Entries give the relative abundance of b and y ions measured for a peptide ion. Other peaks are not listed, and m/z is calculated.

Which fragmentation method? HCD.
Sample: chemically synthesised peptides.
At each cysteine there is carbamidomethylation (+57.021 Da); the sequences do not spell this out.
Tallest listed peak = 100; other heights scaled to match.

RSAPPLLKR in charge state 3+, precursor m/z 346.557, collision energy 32
158.0924 1 b3++
175.1190 19 y1
206.6188 2 b4++
244.1404 4 b2
303.2139 8 y2
313.7210 1 y5++
315.1775 100 b3
412.2303 8 b4
416.2980 23 y3
529.3820 15 y4
622.3671 3 b6
626.4348 18 y5

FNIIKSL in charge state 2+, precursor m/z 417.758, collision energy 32
132.1019 13 y1
219.1339 12 y2
262.1186 74 b2
347.2289 100 y3
375.2027 7 b3
460.3130 35 y4
573.3970 13 y5
687.4399 15 y6

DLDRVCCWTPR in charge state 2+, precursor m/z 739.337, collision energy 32
175.1190 8 y1
229.1183 7 b2
272.1717 18 y2
373.2194 7 y3
500.2463 6 b4
559.2987 3 y4
567.7684 62 y8++
599.3148 3 b5
625.2819 6 y9++
681.8239 100 y10++
719.3293 7 y5
759.3454 4 b6
879.3600 20 y6
919.3760 5 b7
978.4284 17 y7
1105.4553 5 b8
1206.5031 18 b9

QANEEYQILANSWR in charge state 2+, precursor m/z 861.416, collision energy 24
175.1190 10 y1
200.1030 19 b2
314.1459 7 b3
361.1983 10 y2
443.1885 10 b4
448.2303 22 y3
562.2732 43 y4
572.2311 15 b5
633.3104 78 y5
704.8464 1 y11++
735.2944 12 b6
746.3944 100 y6
761.8679 3 y12++
797.3864 1 y13++
859.4785 52 y7
863.3530 11 b7
976.4371 14 b8
987.5370 55 y8
1089.5211 10 b9
1150.6003 60 y9
1160.5582 5 b10
1274.6012 2 b11
1279.6429 27 y10
1361.6332 1 b12
1408.6855 15 y11
1522.7285 22 y12
1593.7656 3 y13

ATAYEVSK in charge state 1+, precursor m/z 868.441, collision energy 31
173.0921 14 b2
234.1448 55 y2
244.1292 34 b3
333.2133 100 y3
407.1925 40 b4
462.2558 48 y4
536.2351 68 b5
625.3192 54 y5
635.3035 22 b6
696.3563 28 y6

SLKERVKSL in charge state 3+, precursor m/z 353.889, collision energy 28
132.1019 11 y1
201.1234 13 b2
219.1339 13 y2
307.6847 2 b5++
357.2189 3 b6++
366.2242 10 y6++
421.2664 32 b7++
430.2716 100 y7++
458.2609 1 b4
464.7823 9 b8++
486.8137 19 y8++
602.3984 4 y5
614.3621 2 b5
713.4304 4 b6
731.4410 18 y6
859.5359 3 y7

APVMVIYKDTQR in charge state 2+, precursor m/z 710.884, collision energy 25
169.0972 23 b2
175.1190 14 y1
268.1656 34 b3
303.1775 2 y2
399.2061 35 b4
404.2252 39 y3
498.2745 57 b5
511.7851 11 y8++
519.2521 30 y4
577.3054 45 y9++
611.3585 35 b6
626.8395 24 y10++
647.3471 31 y5
675.3659 65 y11++
774.4219 9 b7
810.4105 85 y6
902.5168 6 b8
923.4945 100 y7
1017.5438 26 b9
1022.5629 57 y8
1153.6034 43 y9
1246.6500 6 b11
1252.6719 16 y10

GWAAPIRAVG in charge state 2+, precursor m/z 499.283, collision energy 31
244.1080 60 b2
306.6950 12 y6++
315.1452 41 b3
386.1823 4 b4
402.2459 3 y4
515.3300 3 y5
612.3828 100 y6
683.4199 41 y7
754.4570 79 y8
823.4573 2 b8